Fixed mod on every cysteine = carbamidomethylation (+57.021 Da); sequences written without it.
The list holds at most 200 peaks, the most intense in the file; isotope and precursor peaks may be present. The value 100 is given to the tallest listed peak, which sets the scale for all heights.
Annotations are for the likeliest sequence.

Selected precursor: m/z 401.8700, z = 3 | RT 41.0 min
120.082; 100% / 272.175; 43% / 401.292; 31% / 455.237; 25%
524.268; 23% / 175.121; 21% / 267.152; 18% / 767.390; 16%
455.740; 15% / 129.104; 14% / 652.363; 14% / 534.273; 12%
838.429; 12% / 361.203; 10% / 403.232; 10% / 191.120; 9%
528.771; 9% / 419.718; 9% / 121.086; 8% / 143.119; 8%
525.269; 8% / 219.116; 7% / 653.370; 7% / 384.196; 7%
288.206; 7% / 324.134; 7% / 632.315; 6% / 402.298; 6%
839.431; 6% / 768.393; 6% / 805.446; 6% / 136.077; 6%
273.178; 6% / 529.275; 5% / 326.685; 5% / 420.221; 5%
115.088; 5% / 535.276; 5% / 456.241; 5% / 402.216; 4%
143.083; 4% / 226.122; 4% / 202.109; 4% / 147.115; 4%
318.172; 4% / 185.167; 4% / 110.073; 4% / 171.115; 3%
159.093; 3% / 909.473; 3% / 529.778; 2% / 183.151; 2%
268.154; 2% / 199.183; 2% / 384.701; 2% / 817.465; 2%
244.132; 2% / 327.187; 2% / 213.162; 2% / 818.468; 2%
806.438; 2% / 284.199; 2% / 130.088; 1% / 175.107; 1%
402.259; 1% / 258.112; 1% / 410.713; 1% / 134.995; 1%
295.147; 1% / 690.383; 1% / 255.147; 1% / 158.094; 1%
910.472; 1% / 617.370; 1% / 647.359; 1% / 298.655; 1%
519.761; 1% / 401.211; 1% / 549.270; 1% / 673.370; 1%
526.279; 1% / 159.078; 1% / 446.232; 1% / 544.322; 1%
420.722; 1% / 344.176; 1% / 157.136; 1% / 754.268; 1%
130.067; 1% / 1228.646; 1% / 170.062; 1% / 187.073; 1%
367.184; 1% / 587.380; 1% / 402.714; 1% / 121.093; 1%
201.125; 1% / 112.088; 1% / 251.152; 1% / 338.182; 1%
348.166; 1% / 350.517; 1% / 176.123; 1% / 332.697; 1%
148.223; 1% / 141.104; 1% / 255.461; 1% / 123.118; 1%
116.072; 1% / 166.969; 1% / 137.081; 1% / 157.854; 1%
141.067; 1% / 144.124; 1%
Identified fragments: 112.088 (imm R-17) | 115.088 (internal AA-28) | 120.082 (imm F) | 121.086 (imm F isotope) | 136.077 (imm Y) | 137.081 (imm Y isotope) | 143.083 (internal AA) | 158.094 (y1-17) | 159.078 (internal AD-28) | 159.093 (imm W) | 175.121 (y1) | 176.123 (y1 isotope) | 187.073 (internal AD) | 191.120 (internal FA-28) | 219.116 (internal FA) | 244.132 (internal DK) | 258.112 (internal AAD) | 267.152 (a2) | 268.154 (a2 isotope) | 295.147 (b2) | 318.172 (y4-17(2+)) | 326.685 (y4(2+)) | 327.187 (y4(2+) isotope) | 344.176 (y2-17) | 361.203 (y2) | 384.196 (y5(2+)) | 384.701 (y5(2+) isotope) | 410.713 (y6-18(2+)) | 419.718 (y6(2+)) | 420.221 (y6(2+) isotope) | 420.722 (y6(2+) 2nd isotope) | 446.232 (y7-18(2+)) | 455.237 (y7(2+)) | 455.740 (y7(2+) isotope) | 456.241 (y7(2+) 2nd isotope) | 519.761 (y8-18(2+)) | 524.268 (y3) | 525.269 (y3 isotope) | 528.771 (y8(2+)) | 529.275 (y8(2+) isotope) | 529.778 (y8(2+) 2nd isotope) | 652.363 (y4) | 653.370 (y4 isotope) | 767.390 (y5) | 768.393 (y5 isotope) | 838.429 (y6) | 839.431 (y6 isotope) | 909.473 (y7) | 910.472 (y7 isotope)
Leading candidate: FFAADKYWR
Assignment confidence: very high, 99%
PTMs: none
Monoisotopic mass: 1202.5873 Da
Precursor error: +0.7 ppm
Matched intensity: 63%
Bonds covered: 8 of 8
From protein: Stromelysin-2 (MMP10, P09238)
Position in protein: 401-409

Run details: Sample species: Homo sapiens. Precursors were fragmented using HCD.